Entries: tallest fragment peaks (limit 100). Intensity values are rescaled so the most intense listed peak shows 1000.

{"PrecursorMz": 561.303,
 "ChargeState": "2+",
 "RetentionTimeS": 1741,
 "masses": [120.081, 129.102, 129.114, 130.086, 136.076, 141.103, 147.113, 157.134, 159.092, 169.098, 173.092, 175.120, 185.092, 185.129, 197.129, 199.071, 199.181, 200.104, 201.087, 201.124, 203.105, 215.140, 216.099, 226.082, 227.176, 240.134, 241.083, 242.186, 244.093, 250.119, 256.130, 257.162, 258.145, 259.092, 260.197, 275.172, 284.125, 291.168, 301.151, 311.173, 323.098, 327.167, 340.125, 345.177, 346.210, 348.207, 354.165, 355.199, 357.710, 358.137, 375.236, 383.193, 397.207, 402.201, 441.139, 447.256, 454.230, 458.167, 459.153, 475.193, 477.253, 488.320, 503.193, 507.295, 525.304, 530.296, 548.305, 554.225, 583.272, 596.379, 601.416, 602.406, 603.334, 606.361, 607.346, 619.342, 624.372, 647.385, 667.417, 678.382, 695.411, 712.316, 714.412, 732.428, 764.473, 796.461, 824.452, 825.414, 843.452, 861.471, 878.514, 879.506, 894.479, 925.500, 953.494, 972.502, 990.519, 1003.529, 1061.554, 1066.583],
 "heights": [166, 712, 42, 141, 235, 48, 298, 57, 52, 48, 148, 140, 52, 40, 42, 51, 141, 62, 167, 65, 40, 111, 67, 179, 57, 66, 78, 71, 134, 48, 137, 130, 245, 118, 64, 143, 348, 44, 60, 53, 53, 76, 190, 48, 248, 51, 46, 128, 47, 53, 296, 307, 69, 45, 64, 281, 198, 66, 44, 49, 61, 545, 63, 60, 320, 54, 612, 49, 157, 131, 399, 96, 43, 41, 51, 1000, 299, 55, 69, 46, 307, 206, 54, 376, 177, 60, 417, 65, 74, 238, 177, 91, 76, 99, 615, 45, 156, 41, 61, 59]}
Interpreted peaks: 175.12: y1, 375.24: y3, 488.32: y4, 764.47: y6, 878.51: y7, 244.09: b2, 358.14: b3, 226.08: b2-H2O, 340.13: b3-H2O, 503.19: b4-H2O, 216.10: a2, 129.11: imm R, 136.08: imm Y
Possible identities: {"ENNYIISLR": 0.95}
Bonds covered: 5 of 8; Precursor neutral mass: 1120.591 Da

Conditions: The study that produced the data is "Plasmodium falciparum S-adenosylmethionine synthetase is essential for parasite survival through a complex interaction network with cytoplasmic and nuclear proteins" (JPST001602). Sample details: organism: Plasmodium falciparum; strain: NF54; extract: streptavidin pull-down of biotinylated proteins; method: nanoLC-MS/MS Orbitrap Exploris 480 DDA positive mode. Digestion enzyme: trypsin. Note that fragmentation was by HCD.